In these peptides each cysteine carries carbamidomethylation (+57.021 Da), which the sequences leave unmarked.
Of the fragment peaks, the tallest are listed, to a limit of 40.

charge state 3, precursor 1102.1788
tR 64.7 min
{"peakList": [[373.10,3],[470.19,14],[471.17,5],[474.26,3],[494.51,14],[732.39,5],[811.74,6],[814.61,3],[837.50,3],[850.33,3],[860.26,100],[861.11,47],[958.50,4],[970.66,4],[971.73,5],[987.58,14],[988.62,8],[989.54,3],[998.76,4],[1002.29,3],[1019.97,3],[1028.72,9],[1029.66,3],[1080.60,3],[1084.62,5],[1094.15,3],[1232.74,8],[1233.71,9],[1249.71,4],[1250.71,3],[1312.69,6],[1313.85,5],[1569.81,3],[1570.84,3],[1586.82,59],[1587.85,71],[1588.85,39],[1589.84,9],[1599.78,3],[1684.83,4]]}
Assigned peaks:
mz,ion
474.26,y3 +WLR
958.50,y7
1312.69,y11
1586.82,y14 +GGC
1028.72,y18²⁺
1094.15,y19²⁺ +M
987.58,b8
494.51,b8²⁺
1249.71,b10 +MM
860.26,b14²⁺
1569.81,y14-NH3
1684.83,y15-NH3
1232.74,b10-NH3
988.62,b8 isotope
1250.71,b10 isotope
1313.85,y11 isotope
1570.84,y14-NH3 isotope
1587.85,y14 isotope
Proposed sequence: SRRPVYLDMMPPCN[+0.9840]GGCPAGENIQEWLR
Confidence in the match: 0.80
Close rivals: something else 0.20
Neutral mass: 3303.515 Da

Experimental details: Organism: Cutibacterium granulosum DSM 20700. Digestion: trypsin. Instrument: Orbitrap Fusion Lumos, CID. Fragment m/z values are accurate only to about 0.5.